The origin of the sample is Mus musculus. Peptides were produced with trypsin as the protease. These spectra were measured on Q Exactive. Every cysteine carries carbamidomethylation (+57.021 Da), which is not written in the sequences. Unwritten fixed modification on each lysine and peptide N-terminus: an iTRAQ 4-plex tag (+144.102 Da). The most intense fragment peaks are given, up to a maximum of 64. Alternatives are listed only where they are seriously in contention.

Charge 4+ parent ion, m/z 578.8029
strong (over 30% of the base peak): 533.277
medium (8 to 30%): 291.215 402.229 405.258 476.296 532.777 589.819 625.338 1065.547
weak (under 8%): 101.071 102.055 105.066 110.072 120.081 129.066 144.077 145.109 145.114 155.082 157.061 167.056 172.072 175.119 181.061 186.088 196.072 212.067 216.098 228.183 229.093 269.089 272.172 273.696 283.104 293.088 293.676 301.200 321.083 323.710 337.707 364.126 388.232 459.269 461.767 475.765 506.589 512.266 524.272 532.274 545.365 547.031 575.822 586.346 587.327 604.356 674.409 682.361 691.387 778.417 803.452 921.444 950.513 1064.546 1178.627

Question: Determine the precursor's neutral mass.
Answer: 2311.182 Da, calculated as (m/z − 1.00728) × 4.

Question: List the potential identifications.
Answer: KQEEFDIANNGSSQANK
Match confidence: high, 99%
Alternative assignments: none

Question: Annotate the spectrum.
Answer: 291.215 y1, 405.258 y2, 476.296 y3, 604.356 y4, 691.387 y5, 778.417 y6, 545.365 b2, 674.409 b3, 337.707 b3^2, 803.452 b4, 402.229 b4^2, 950.513 b5, 475.765 b5^2, 1065.547 b6, 533.277 b6^2, 1178.627 b7, 589.819 b7^2, 625.338 b8^2, 682.361 b9^2, 388.232 y2-NH3, 459.269 y3-NH3, 586.346 y4-H2O, 587.327 y4-NH3, 524.272 b6-H2O^2, 144.077 int NG-CO, 172.072 int NG, 186.088 int AN, 216.098 int SQ, 229.093 int NN, 101.071 immonium Q, 102.055 immonium E, 120.081 immonium F, 145.109 cleaved tag

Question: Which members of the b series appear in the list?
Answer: b2, b3, b4, b5, b6, b7, b8 and b9.